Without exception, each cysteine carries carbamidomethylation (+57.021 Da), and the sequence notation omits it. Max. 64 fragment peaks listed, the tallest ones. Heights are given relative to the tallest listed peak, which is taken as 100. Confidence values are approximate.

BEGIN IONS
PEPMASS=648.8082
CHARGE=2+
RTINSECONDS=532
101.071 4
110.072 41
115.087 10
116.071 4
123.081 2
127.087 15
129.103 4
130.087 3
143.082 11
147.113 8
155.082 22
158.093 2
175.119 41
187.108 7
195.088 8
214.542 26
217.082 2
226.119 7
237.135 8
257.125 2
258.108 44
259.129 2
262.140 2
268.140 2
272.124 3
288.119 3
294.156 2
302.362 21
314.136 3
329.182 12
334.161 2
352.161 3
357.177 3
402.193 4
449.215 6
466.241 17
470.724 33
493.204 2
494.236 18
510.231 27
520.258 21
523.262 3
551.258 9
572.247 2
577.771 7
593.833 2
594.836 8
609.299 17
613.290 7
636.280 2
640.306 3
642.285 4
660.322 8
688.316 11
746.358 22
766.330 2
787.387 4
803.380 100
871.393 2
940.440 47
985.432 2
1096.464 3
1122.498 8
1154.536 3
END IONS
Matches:
1. AADVHGHVGYDR: 99%
Precursor mass error: +0.9 ppm; Intensity explained: 75%; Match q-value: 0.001; From protein: UPF0422 protein lpg2959 (lpg2959, Q5ZRC3); Location: 390-401; Neutral mass: 1295.602 Da
What each peak is: 110.07 = immonium H, 115.09 = a2, 143.08 = b2, 158.09 = y1-NH3, 175.12 = y1, 195.09 = int. HG, 237.14 = int. VH, 258.11 = b3, 294.16 = int. VHG, 329.18 = a4, 352.16 = int. DVH, 357.18 = b4, 402.19 = y7++, 466.24 = a5, 470.72 = y8++, 493.20 = y4-NH3, 494.24 = b5, 510.23 = y4, 520.26 = y9++, 523.26 = a6, 551.26 = b6, 577.77 = y10++, 609.30 = y5, 613.29 = y11++, 660.32 = a7, 688.32 = b7, 746.36 = y6, 787.39 = b8, 803.38 = y7, 940.44 = y8, 1122.50 = b11, 1154.54 = y10

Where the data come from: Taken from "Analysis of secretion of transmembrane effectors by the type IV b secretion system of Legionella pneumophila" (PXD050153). This one is from Legionella pneumophila. Protease for the digest: trypsin. Tandem mass spectra were obtained on Q Exactive by means of HCD fragmentation.